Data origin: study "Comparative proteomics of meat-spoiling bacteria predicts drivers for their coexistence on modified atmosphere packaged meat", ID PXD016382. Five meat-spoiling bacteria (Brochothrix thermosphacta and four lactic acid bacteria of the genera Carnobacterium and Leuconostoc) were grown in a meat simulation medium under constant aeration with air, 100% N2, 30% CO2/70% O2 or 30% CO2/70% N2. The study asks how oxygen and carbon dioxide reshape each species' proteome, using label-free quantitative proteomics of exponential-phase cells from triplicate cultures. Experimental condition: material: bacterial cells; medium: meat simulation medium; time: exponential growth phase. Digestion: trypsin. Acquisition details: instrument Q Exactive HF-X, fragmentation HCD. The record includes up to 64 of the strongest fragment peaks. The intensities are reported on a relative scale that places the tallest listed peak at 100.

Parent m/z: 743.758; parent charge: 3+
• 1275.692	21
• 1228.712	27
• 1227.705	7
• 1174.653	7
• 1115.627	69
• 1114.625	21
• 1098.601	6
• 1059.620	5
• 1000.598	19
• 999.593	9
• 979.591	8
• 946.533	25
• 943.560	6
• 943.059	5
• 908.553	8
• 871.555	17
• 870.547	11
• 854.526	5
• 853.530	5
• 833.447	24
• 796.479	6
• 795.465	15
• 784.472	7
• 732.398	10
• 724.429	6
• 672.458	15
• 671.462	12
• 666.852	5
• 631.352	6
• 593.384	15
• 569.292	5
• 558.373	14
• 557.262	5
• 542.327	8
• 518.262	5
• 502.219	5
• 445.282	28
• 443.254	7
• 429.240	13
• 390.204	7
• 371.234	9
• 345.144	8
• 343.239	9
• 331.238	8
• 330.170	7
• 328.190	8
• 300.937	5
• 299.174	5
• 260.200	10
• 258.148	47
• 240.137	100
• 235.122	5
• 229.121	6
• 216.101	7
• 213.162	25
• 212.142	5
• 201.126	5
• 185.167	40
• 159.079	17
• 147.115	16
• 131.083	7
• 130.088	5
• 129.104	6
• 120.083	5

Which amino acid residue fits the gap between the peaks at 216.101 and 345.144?
The distance between the peaks is 129.043, which fits the residue mass of glutamate (E), 129.043.

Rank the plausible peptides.
TGGEFGLPHGLAIAIAMPHVIK
Est. probability: 99%
Not ruled out: none

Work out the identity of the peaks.
y1 (147.115), y2 (260.200), y5 (593.384), y6 (724.429), y7 (795.465), y8 (908.553), y9 (979.591), y15^2+ (784.472), y18^2+ (943.059), b2 (159.079), b3 (216.101), b4 (345.144), b12^2+ (569.292), y1-18 (129.104), y1-17 (130.088), a2 (131.083), imm. F (120.083), y18^2+ iso1 (943.560)
Probable co-eluting peptide: LVTDILTTLQADGK/2 at m/z 744.43, with b2 (213.162), y4 (390.204), b4 (429.240), y5 (518.262), b5 (542.327), y6 (631.352), y7 (732.398), y8 (833.447), y9 (946.533), y10 (1059.620), y11 (1174.653), y12 (1275.692)